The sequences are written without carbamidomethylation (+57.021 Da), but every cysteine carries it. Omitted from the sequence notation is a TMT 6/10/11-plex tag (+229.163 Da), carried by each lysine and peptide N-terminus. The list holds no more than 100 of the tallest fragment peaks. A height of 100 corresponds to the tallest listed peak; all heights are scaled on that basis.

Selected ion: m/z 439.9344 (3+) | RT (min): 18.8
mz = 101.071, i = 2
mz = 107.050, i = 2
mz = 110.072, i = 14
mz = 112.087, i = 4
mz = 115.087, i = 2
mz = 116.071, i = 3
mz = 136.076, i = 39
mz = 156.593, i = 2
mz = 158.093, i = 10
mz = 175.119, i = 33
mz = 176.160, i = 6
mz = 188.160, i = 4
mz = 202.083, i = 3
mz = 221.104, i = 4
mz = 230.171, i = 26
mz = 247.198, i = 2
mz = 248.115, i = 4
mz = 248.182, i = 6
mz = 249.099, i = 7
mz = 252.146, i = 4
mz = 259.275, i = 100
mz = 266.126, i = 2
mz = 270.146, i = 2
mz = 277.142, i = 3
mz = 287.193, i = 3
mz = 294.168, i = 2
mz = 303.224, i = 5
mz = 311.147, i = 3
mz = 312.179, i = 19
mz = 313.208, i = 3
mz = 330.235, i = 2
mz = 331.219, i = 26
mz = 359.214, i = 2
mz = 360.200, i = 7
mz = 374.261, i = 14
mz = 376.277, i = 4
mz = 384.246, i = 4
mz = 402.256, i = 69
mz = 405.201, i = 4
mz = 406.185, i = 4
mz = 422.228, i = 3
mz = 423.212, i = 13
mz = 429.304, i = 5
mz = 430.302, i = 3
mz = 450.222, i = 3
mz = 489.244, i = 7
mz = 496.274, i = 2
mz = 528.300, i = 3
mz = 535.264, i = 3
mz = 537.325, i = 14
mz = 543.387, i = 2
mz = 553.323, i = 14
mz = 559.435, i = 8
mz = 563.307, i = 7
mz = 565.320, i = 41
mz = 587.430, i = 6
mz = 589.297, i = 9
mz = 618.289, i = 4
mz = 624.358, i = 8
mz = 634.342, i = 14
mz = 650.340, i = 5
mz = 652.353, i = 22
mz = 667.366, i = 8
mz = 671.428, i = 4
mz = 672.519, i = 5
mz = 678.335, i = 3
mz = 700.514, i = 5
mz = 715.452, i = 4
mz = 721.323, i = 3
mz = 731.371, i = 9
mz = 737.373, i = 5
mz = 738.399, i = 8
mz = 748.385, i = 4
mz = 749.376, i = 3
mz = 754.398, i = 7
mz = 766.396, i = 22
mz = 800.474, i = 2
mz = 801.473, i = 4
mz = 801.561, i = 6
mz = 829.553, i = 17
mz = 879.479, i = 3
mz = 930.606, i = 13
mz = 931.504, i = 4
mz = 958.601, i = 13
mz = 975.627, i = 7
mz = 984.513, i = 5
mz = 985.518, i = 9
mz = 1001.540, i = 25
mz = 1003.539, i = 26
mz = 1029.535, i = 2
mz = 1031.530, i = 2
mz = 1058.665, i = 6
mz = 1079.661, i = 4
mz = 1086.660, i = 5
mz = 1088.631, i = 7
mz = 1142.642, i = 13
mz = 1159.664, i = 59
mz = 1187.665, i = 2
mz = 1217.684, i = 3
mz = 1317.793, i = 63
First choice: KLEEQGR - fairly high
Calculated mass: 1316.7818 Da | Error: -0.3 ppm | Bonds covered: 6 of 6 | Protein match: Surfactin synthase subunit 3 (srfAC, Q08787) | Location: 1132-1138 | Species: Bacillus subtilis | Stretches of unproven order: none
Marked peaks: prec = 1317.79, y1 = 175.12, whole tag = 230.17, b3 = 829.55, b4 = 958.60, a4 = 930.61, y1-17 = 158.09, y6 = 731.37, a1 = 559.44, y3 = 360.20, y4 = 489.24, a3 = 801.56, b1 = 587.43, a5 = 1058.67, b5 = 1086.66, a2 = 672.52, b2 = 700.51, imm R-17 = 112.09, y5 = 618.29, imm Q = 101.07

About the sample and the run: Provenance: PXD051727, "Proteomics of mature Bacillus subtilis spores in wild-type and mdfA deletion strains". Species sampled: Bacillus subtilis PY79. Cleaved with trypsin. Spectra from Orbitrap Fusion.